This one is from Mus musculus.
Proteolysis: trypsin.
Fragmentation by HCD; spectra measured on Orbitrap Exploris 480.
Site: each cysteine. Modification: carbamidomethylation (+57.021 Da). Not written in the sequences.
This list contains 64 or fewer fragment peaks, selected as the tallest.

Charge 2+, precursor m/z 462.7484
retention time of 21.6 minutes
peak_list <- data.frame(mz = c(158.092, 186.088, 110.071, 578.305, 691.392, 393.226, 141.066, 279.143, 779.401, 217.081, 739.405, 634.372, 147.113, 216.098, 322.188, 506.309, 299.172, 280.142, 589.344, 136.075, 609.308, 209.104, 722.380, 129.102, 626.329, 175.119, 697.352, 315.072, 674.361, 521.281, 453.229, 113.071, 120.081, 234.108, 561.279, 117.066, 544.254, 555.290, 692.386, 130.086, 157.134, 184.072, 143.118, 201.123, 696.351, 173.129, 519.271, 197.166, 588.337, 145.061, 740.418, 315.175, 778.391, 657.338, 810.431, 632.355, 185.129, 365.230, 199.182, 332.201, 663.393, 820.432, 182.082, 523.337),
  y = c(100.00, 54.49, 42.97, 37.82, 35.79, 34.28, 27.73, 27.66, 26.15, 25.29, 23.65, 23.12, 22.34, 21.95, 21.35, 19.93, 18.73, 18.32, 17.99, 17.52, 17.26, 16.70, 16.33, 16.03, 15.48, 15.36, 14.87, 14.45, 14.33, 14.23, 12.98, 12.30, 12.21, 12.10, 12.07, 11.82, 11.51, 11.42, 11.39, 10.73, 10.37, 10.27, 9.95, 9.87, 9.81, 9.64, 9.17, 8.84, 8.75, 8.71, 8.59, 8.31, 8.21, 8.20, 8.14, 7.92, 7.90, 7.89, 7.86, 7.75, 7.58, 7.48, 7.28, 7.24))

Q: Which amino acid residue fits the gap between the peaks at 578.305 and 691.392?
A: Spacing 113.087 -> leucine or isoleucine (L/I), residue mass 113.084.

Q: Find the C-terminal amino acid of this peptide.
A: S = serine.

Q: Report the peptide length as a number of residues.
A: Length: 9 residues.

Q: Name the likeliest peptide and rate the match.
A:
1. NALAHALQS (0.99)

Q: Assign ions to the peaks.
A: 110.071 is immonium H, 157.134 is internal AL-CO, 158.092 is a2, 185.129 is internal AL, 186.088 is b2, 209.104 is internal AH, 216.098 is y2-H2O, 217.081 is y2-NH3, 234.108 is y2, 280.142 is internal AHA, 299.172 is b3, 322.188 is internal LAH, 393.226 is internal ALAH, 555.290 is y5, 561.279 is b6-NH3, 578.305 is b6, 609.308 is y6-NH3, 626.329 is y6, 663.393 is a7, 674.361 is b7-NH3, 691.392 is b7, 722.380 is y7-NH3, 739.405 is y7

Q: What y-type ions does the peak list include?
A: y2, y5, y6 and y7.

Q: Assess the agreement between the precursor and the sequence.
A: We calculate m/z 462.7485, so the error is -0.3 ppm.

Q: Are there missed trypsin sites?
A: Missed cleavages: none.